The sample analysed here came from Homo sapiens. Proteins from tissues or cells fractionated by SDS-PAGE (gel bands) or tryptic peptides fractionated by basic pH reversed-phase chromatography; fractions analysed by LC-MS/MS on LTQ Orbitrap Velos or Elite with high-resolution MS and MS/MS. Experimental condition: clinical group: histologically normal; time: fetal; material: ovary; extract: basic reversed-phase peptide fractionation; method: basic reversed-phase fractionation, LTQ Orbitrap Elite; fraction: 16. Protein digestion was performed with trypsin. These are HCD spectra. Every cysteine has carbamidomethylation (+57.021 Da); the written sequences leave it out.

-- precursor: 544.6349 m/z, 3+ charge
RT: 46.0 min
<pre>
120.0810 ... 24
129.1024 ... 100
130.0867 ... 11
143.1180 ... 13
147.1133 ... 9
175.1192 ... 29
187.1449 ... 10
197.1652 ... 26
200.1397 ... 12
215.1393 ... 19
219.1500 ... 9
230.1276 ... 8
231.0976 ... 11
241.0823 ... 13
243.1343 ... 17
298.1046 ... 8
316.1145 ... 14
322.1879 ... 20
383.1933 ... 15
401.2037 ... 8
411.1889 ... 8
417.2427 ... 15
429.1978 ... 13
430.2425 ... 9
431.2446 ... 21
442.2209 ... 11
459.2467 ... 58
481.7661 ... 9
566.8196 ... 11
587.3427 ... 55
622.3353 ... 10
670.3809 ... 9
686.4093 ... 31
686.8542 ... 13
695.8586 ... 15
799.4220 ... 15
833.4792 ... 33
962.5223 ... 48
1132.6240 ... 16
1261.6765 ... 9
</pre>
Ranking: {"KIEEGIEFVKHFR": "firm"}
Formula: C76H118N20O20
Explained intensity: 65%
Backbone bonds with an ion: 10 of 12
From protein: Peptidylprolyl isomerase domain and WD repeat-containing protein 1 (PPWD1, Q96BP3)
Protein's organism: Homo sapiens
Neutral mass: 1630.883 Da
Explained peaks: y3 at 459.25; y4 at 587.34; y7 at 962.52; y6 at 833.48; y5 at 686.41; y1 at 175.12; immonium F at 120.08; y2 at 322.19; internal IE-CO at 215.14; internal IE at 243.13; y9 at 1132.62; y11++ at 695.86; b7 at 799.42; y6++ at 417.24; internal EEG at 316.11; y11-H2O++ at 686.85; internal IEEG at 429.20; y3-NH3 at 442.22; y9++ at 566.82; y10-H2O++ at 622.34; y7++ at 481.77; y10 at 1261.68; b6 at 670.38; y3++ at 230.13; internal EEG-H2O at 298.10